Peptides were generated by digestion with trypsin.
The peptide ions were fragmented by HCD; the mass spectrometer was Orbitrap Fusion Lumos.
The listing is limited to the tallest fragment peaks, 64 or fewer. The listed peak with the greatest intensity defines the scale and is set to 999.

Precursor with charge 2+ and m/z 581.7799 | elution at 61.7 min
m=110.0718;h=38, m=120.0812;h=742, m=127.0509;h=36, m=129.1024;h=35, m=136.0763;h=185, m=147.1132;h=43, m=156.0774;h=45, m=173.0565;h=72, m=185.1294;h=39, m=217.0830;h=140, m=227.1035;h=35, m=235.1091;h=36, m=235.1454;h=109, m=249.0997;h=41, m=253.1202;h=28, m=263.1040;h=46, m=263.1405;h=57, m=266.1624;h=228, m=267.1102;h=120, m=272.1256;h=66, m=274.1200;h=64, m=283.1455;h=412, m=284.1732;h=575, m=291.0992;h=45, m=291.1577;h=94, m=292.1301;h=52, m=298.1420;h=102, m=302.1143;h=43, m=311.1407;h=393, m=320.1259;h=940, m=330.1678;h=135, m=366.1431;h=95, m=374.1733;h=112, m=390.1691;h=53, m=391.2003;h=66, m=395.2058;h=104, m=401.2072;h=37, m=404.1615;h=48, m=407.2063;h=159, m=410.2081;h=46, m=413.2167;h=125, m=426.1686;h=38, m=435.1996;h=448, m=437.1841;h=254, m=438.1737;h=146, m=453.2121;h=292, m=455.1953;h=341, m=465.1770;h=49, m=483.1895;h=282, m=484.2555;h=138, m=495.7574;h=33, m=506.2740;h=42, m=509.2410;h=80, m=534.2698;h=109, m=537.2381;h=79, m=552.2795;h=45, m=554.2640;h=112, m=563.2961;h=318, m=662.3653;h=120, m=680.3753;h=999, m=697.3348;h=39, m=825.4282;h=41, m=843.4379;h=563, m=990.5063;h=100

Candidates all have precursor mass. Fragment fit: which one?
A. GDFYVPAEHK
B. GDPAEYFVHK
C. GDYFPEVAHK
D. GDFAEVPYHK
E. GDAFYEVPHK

Option A.

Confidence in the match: confident
Ions assigned: H immonium = 110.07 | F immonium = 120.08 | y1-H2O = 129.10 | Y immonium = 136.08 | y1 = 147.11 | b2 = 173.06 | internal DF-CO = 235.11 | internal YV-CO = 235.15 | internal EH-H2O = 249.10 | internal DF = 263.10 | internal YV = 263.14 | y2-H2O = 266.16 | internal EH = 267.11 | internal FY-CO = 283.15 | y2 = 284.17 | y5^2 = 291.16 | a3 = 292.13 | internal PAE = 298.14 | b3-H2O = 302.11 | internal FY = 311.14 | b3 = 320.13 | y3-H2O = 395.21 | internal FYV = 410.21 | y3 = 413.22 | internal DFY = 426.17 | internal PAEH = 435.20 | a4 = 455.20 | b4-H2O = 465.18 | b4 = 483.19 | y4 = 484.26 | y8^2 = 495.76 | y5-H2O = 563.30 | y6-H2O = 662.37 | y6 = 680.38 | y7-H2O = 825.43 | y7 = 843.44 | y8 = 990.51